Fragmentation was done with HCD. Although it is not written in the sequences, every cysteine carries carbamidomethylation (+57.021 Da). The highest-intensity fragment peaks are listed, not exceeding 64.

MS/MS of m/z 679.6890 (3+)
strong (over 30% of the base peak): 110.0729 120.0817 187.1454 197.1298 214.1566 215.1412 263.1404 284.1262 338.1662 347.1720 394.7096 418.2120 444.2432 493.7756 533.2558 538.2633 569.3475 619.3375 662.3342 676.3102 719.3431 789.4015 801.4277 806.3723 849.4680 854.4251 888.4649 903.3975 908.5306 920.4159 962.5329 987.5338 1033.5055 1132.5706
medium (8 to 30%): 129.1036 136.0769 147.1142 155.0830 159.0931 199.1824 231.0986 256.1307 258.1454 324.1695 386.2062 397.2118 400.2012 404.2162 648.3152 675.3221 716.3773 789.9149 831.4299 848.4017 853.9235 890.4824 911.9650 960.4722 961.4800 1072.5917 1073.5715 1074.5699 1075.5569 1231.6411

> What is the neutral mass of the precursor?
2036.045 Da. Working: subtract the proton mass 1.00728 from the m/z, then multiply by 3.

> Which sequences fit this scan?
* QLENAHLVVINSWEEQK: secure, 99%

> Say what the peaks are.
[(920.4159, "y(7)"), (789.4015, "b(7)-NH3"), (888.4649, "b(8)-NH3"), (444.2432, "b(8)-H2O^2+"), (394.7096, "b(7)-H2O^2+"), (338.1662, "b(6)-H2O^2+"), (987.5338, "b(9)-NH3"), (676.3102, "b(6)-NH3"), (806.3723, "y(6)"), (1132.5706, "y(9)"), (1033.5055, "y(8)"), (347.1720, "b(6)^2+"), (719.3431, "y(5)"), (538.2633, "b(5)-H2O"), (214.1566, "a(2)"), (533.2558, "y(4)"), (903.3975, "y(7)-NH3"), (493.7756, "b(9)-H2O^2+"), (110.0729, "imm. H"), (159.0931, "imm. W"), (675.3221, "b(6)-H2O"), (1231.6411, "y(10)"), (129.1036, "y(1)-H2O"), (404.2162, "y(3)"), (147.1142, "y(1)"), (386.2062, "y(3)-H2O"), (258.1454, "y(2)-NH3")]

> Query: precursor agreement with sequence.
The m/z should be 679.6848 in theory, so the error is +6.1 ppm.